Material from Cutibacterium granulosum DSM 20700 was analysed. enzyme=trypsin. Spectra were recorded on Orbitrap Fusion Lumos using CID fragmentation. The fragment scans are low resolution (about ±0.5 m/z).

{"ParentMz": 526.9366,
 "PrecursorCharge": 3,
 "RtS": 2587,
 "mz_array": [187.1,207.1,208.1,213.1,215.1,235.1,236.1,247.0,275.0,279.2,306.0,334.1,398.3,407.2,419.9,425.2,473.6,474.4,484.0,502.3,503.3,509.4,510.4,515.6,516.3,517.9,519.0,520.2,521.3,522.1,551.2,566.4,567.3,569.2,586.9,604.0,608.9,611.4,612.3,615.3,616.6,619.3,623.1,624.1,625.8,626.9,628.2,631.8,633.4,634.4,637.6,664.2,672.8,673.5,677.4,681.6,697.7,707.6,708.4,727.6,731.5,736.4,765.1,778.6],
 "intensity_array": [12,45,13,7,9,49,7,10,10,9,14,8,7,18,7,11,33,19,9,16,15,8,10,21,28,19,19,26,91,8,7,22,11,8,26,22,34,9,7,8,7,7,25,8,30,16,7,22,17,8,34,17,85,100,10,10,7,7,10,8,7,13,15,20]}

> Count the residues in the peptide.
The peptide is 14 residues long.

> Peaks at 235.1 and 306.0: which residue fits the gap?
The distance between the peaks is 70.9, which fits the residue mass of alanine (A), 71.0.

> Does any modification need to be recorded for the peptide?
None to report.

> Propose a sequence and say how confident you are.
#1 SFATLIPTEGHYSR | 0.99

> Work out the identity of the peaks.
207.1: a2
213.1: y3++
235.1: b2
306.0: b3
425.2: y3 or y7++
473.6: y8++
502.3: b5-H2O
509.4: b10++
520.2: b5
521.3: precursor-H2O+++
586.9: y10++
619.3: y5
633.4: b6
634.4: b6 isotope
637.6: y11++
672.8: y12++
731.5: y6-NH3